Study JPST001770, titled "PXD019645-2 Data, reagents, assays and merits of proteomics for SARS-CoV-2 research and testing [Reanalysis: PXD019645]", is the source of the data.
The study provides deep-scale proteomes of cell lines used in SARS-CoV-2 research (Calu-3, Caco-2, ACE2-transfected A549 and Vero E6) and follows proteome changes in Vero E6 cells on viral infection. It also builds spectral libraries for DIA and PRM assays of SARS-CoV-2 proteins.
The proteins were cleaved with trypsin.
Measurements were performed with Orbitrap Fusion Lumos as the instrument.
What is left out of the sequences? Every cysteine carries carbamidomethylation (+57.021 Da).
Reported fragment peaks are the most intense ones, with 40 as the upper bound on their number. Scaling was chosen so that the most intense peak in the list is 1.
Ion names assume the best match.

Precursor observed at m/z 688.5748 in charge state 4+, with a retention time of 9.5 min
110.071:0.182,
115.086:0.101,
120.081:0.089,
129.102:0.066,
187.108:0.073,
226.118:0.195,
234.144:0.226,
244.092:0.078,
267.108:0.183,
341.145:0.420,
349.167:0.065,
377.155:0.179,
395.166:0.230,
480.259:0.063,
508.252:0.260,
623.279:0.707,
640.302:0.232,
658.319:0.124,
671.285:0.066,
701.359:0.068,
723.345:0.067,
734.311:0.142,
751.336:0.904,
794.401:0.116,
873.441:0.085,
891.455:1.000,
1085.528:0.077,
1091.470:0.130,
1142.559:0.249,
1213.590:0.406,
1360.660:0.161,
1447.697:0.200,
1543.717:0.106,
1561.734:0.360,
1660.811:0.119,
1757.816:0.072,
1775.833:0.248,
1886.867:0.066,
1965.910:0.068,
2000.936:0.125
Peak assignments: 234.14 y2 +SK, 349.17 y3 +D, 794.40 y7, 891.46 y8 +P, 1085.53 y10 +GH, 1142.56 y11 +G, 1213.59 y12 +A, 1360.66 y13 +F, 1447.70 y14 +S, 1561.73 y15 +N, 1660.81 y16 +V, 1775.83 y17 +D, 2000.94 y19 +PQ, 267.11 b2 +HE, 395.17 b3 +Q, 508.25 b4 +I, 623.28 b5 +D, 751.34 b6 +Q, 1091.47 b9 +PQD, 129.10 y1-H2O, 873.44 y8-H2O, 1543.72 y15-H2O, 1757.82 y17-H2O, 1886.87 y18-NH3, 377.16 b3-H2O, 734.31 b6-NH3, 480.26 a4, 723.35 a6, 226.12 int QP, 244.09 int DQ, 341.15 int DQP, 658.32 int PGLFQD, 110.07 imm(H), 120.08 imm(F)
Likeliest peptide: HEQIDQPQDVNSFAGGHPGLFQDSK
Confidence: confident, 99%
Mods: none
Monoisotopic mass: 2750.2685 Da
Explained intensity: 93%
Bond coverage: 17 of 24
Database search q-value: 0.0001
Order not shown by the fragments: H1-E2, P7-Q8, G16-H17, G19-Q22, S24-K25